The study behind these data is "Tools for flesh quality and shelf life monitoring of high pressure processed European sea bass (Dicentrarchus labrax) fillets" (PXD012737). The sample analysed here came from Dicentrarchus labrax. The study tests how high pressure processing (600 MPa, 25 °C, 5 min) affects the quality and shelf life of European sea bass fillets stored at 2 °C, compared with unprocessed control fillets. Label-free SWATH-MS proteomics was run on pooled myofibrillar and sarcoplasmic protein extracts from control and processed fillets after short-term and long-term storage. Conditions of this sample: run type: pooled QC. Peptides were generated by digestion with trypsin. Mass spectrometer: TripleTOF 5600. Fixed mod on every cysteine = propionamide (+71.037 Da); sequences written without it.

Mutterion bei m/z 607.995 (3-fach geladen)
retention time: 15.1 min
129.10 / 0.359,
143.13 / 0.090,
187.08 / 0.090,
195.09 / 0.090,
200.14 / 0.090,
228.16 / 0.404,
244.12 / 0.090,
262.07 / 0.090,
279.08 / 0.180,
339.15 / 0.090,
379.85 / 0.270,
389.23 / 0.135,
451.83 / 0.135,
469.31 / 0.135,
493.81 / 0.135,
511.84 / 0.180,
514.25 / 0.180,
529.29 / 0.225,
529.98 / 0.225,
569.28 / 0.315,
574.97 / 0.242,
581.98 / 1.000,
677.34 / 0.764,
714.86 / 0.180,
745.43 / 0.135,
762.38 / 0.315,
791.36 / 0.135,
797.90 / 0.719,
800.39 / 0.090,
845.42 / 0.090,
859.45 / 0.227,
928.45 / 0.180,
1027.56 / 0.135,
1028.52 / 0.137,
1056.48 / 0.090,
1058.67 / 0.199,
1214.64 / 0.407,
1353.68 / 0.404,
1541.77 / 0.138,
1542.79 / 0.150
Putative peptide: VKAAVPSIQHCLDNGAK
How sure: probable, 90%
Competing matches: nothing close
Mods: only the fixed ones
Chemical formula: C78H132N24O24S
Theoretical neutral mass: 1820.9567 Da
Share of listed intensity explained: 34%
Bond coverage: 6 of 16
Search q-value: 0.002
Protein match: Phosphoglycerate kinase (pgk1, A0A8C4IFY6)
Residues: 40-56
Taxon: Dicentrarchus labrax
Residues whose order the peaks leave open: V1-K2, A4-V5, P6-I8, C11-K17
Fragment matches:
129.10 / 0.359 = y1-H2O,
143.13 / 0.090 = ?,
187.08 / 0.090 = ?,
195.09 / 0.090 = ?,
200.14 / 0.090 = ?,
228.16 / 0.404 = ?,
244.12 / 0.090 = ?,
262.07 / 0.090 = ?,
279.08 / 0.180 = ?,
339.15 / 0.090 = ?,
379.85 / 0.270 = ?,
389.23 / 0.135 = ?,
451.83 / 0.135 = ?,
469.31 / 0.135 = b5,
493.81 / 0.135 = ?,
511.84 / 0.180 = ?,
514.25 / 0.180 = ?,
529.29 / 0.225 = ?,
529.98 / 0.225 = ?,
569.28 / 0.315 = ?,
574.97 / 0.242 = ?,
581.98 / 1.000 = ?,
677.34 / 0.764 = y12^2+,
714.86 / 0.180 = ?,
745.43 / 0.135 = ?,
762.38 / 0.315 = y14^2+,
791.36 / 0.135 = y7,
797.90 / 0.719 = y15^2+,
800.39 / 0.090 = ?,
845.42 / 0.090 = ?,
859.45 / 0.227 = ?,
928.45 / 0.180 = y8,
1027.56 / 0.135 = ?,
1028.52 / 0.137 = ?,
1056.48 / 0.090 = y9,
1058.67 / 0.199 = ?,
1214.64 / 0.407 = ?,
1353.68 / 0.404 = y12,
1541.77 / 0.138 = ?,
1542.79 / 0.150 = ?